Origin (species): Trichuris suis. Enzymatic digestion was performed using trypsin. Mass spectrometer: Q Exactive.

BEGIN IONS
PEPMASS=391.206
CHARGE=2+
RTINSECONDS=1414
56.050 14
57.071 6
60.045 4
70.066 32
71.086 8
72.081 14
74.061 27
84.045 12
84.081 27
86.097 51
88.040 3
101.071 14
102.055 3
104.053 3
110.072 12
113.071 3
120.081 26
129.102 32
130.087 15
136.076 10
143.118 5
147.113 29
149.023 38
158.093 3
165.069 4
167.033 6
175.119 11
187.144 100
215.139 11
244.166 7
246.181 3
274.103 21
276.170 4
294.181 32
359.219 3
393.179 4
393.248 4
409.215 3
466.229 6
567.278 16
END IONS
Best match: TLTGDFK
ID confidence: 0.90
PTMs: none
Formula: C35H56N8O12
Monoisotopic mass: 780.4018 Da
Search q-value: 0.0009
From protein: ADF-H domain-containing protein (M513_13705, A0A085LKC4)
Species: Trichuris suis
Precursor neutral mass: 780.397 Da
Stretches of unproven order: T1-L2, G4-D5
Annotation:
147.113: y1
294.181: y2
466.229: y4
567.278: y5
215.139: b2
129.102: y1-H2O
130.087: y1-NH3
276.170: y2-H2O
74.061: a1
187.144: a2
274.103: int(TGD)
84.081: imm(K-NH3)
86.097: imm(L/I)
88.040: imm(D)
120.081: imm(F)